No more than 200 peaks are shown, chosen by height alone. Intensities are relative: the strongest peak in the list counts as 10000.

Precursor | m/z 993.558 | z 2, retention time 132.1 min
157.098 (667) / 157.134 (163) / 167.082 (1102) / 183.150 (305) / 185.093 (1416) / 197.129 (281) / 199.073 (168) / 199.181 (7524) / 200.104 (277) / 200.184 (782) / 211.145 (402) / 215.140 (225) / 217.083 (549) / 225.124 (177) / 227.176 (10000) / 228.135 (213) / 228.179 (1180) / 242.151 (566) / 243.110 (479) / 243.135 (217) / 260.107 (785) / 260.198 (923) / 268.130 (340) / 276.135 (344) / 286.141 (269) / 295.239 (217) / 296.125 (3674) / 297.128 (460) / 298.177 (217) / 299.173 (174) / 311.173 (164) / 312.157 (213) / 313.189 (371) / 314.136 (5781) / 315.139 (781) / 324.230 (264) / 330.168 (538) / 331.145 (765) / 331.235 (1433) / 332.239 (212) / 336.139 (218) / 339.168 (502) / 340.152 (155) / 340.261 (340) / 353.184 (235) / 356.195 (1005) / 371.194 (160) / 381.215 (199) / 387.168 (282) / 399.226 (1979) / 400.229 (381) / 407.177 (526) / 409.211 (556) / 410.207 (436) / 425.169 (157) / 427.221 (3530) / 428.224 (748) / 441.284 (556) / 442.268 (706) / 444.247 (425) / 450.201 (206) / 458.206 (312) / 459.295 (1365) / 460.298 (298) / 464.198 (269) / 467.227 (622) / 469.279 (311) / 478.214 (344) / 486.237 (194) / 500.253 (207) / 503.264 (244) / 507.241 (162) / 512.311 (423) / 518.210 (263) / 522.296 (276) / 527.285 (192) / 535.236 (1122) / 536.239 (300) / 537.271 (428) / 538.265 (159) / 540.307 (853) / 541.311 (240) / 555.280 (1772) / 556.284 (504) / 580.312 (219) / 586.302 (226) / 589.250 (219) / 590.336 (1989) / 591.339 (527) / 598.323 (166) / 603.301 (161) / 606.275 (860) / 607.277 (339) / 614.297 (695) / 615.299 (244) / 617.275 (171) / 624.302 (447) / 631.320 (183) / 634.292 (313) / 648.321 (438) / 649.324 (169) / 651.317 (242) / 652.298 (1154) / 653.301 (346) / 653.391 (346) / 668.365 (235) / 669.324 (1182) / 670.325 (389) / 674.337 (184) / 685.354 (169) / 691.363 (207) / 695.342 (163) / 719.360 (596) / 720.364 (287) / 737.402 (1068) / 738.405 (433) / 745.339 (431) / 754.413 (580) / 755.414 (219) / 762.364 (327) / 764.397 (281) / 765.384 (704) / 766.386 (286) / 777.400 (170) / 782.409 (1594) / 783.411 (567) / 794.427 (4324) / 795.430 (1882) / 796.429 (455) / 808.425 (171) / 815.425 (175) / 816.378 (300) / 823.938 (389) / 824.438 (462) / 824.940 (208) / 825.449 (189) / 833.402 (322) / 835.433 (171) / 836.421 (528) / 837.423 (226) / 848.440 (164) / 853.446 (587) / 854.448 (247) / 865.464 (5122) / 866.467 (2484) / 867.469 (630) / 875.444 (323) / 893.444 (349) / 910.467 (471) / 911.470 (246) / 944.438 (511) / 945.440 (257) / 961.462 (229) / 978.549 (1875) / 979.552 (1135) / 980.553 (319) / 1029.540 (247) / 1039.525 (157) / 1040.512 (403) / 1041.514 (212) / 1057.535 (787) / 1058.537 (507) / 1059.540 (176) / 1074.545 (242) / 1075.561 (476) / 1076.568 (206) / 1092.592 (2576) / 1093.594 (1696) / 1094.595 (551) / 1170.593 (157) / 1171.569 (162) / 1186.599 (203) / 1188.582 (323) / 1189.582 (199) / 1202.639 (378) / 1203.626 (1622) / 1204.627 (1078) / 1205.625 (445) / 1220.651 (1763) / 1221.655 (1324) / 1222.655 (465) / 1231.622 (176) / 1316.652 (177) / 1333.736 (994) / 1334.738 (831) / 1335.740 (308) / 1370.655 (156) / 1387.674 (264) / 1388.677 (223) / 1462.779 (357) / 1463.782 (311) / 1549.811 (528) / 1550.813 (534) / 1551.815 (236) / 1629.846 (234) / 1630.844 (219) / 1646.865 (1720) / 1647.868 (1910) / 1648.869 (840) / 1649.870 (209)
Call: ILIPSEIQNLAGFMQAIK - 99%
Modified residues: none
Theoretical neutral mass: 1985.1020 Da
Observed mass: 1985.101 Da
Residues the ladder does not order: I17-K18
Peak assignments: 260.198 [y2], 331.235 [y3], 459.295 [y4], 590.336 [y5], 737.402 [y6], 794.427 [y7], 865.464 [y8], 978.549 [y9], 1092.592 [y10], 1220.651 [y11], 1333.736 [y12], 1462.779 [y13], 1549.811 [y14], 1646.865 [y15], 823.938 [y15^2], 227.176 [b2], 340.261 [b3], 653.391 [b6], 441.284 [y4-H2O], 442.268 [y4-NH3], 777.400 [y7-NH3], 848.440 [y8-NH3], 1075.561 [y10-NH3], 1203.626 [y11-NH3], 1629.846 [y15-NH3], 815.425 [y15-NH3^2], 199.181 [a2], 157.098 [int PS-CO], 167.082 [int PS-H2O], 183.150 [int IP-CO], 185.093 [int PS], 199.073 [int SE-H2O], 200.104 [int QA], 211.145 [int IP], 215.140 [int EI-CO], 217.083 [int SE], 225.124 [int EI-H2O], 228.135 [int NL], 242.151 [int IQ], 243.110 [int QN], 243.135 [int EI], 260.107 [int MQ], 276.135 [int AGF], 296.125 [int PSE-H2O], 298.177 [int IPS], 299.173 [int NLA], 312.157 [int SEI-H2O], 313.189 [int QAI], 314.136 [int PSE], 324.230 [int LIP], 330.168 [int SEI], 331.145 [int MQA], 336.139 [int GFM], 353.184 [int EIQ-H2O], 356.195 [int IQN], 371.194 [int EIQ], 407.177 [int FMQ], 427.221 [int IPSE], 464.198 [int GFMQ], 469.279 [int IQNL], 478.214 [int FMQA], 555.280 [int PSEIQ], 669.324 [int PSEIQN], 200.184 [a2 isotope], 228.179 [b2 isotope], 297.128 [int PSE-H2O isotope], 315.139 [int PSE isotope], 332.239 [y3 isotope], 428.224 [int IPSE isotope], 460.298 [y4 isotope], 556.284 [int PSEIQ isotope], 591.339 [y5 isotope], 670.325 [int PSEIQN isotope], 738.405 [y6 isotope], 795.430 [y7 isotope], 796.429 [y7 2nd isotope], 824.438 [y15^2 isotope], 824.940 [y15^2 2nd isotope], 825.449 [y15^2 3rd isotope], 866.467 [y8 isotope], 867.469 [y8 2nd isotope], 979.552 [y9 isotope], 980.553 [y9 2nd isotope], 1076.568 [y10-NH3 isotope], 1093.594 [y10 isotope], 1094.595 [y10 2nd isotope], 1204.627 [y11-NH3 isotope], 1205.625 [y11-NH3 2nd isotope], 1221.655 [y11 isotope], 1222.655 [y11 2nd isotope], 1334.738 [y12 isotope], 1335.740 [y12 2nd isotope], 1463.782 [y13 isotope], 1550.813 [y14 isotope], 1551.815 [y14 2nd isotope], 1630.844 [y15-NH3 isotope], 1647.868 [y15 isotope], 1648.869 [y15 2nd isotope], 1649.870 [y15 3rd isotope]

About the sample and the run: The sample material stems from Fusobacterium nucleatum subsp. nucleatum ATCC 23726. Digestion: trypsin. The measurements used Orbitrap Fusion as the mass spectrometer and HCD for fragmentation.